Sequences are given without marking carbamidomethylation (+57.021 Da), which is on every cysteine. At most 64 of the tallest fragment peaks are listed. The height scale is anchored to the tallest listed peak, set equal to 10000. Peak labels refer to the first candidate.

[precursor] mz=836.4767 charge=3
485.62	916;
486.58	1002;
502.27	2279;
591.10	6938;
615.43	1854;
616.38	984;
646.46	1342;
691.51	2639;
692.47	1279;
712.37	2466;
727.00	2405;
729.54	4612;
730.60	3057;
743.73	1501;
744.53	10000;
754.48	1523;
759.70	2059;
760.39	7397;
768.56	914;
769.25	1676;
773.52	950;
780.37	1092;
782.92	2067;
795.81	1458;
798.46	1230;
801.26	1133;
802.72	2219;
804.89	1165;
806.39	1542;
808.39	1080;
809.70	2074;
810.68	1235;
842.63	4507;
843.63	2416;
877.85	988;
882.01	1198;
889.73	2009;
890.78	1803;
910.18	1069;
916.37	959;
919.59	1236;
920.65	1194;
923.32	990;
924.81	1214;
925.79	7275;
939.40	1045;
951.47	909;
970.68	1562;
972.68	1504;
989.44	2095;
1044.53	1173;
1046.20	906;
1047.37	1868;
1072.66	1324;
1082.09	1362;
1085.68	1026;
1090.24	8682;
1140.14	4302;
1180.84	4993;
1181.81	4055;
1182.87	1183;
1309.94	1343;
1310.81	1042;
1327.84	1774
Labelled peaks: y11^2 at 591.10 | y11 at 1180.84 | y7 at 729.54 | y8 at 842.63 | y11 iso1 at 1181.81 | y8 iso1 at 843.63 | y5 at 502.27 | y18^2 at 989.44 | y16^2 at 889.73 | y6 at 615.43 | b12 at 1327.84 | y9 at 970.68 | b9 at 972.68 | y12 at 1309.94 | y12 iso1 at 1310.81 | b10 at 1085.68 | y6 iso1 at 616.38 | y14^2 at 768.56 | y19^2 at 1046.20
Candidate: TEVSNKAELLLEPLKLNLGGNVR
Assignment confidence: secure, 99%
Calculated monoisotopic mass: 2506.4119 Da
Error: -1.4 ppm
Intensity explained: 33%
Taxon: Gallus gallus
Order not shown by the fragments: T1-S4, K6-A7, E8-L9, P13-L14, G19-R23

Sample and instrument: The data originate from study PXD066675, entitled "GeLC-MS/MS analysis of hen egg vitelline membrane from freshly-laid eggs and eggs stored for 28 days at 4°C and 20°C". Sample source (organism): Gallus gallus. Proteolytic enzyme: trypsin. The instrument was LTQ Orbitrap Velos. Expect fragment mass errors of up to 0.5 m/z.